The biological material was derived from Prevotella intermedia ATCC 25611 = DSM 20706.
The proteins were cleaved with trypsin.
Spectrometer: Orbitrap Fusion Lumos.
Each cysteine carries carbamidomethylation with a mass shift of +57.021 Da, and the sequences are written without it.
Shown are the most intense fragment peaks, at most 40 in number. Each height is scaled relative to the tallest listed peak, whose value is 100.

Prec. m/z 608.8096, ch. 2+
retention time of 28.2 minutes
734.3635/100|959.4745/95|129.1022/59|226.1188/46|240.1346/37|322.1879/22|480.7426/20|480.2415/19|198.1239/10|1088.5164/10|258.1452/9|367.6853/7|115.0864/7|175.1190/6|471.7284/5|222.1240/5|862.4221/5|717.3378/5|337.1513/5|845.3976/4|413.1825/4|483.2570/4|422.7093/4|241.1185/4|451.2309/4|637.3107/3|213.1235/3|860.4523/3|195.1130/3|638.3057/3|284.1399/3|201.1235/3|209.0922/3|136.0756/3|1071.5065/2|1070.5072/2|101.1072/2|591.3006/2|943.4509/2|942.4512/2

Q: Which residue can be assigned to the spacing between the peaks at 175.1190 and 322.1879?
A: Between the peaks lies a gap of 147.0689, matching phenylalanine (F), for which the residue mass is 147.0684.

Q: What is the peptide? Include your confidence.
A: KEPQPWEFR (confidence 99%)

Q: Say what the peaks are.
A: 101.1072 is a1, 175.1190 is y1, 198.1239 is int(PQ-CO), 226.1188 is int(PQ), 240.1346 is b2-H2O, 241.1185 is b2-NH3, 258.1452 is b2, 284.1399 is int(PW), 322.1879 is y2, 367.6853 is y5++, 413.1825 is int(PWE), 422.7093 is y6-H2O++, 451.2309 is y3, 471.7284 is y7-NH3++, 480.2415 is y7++, 480.7426 is y7++ isotope, 483.2570 is b4, 637.3107 is y4, 717.3378 is y5-NH3, 734.3635 is y5, 845.3976 is y6-NH3, 862.4221 is y6, 942.4512 is y7-NH3, 943.4509 is y7-NH3 isotope, 959.4745 is y7, 1070.5072 is y8-H2O, 1071.5065 is y8-H2O isotope, 1088.5164 is y8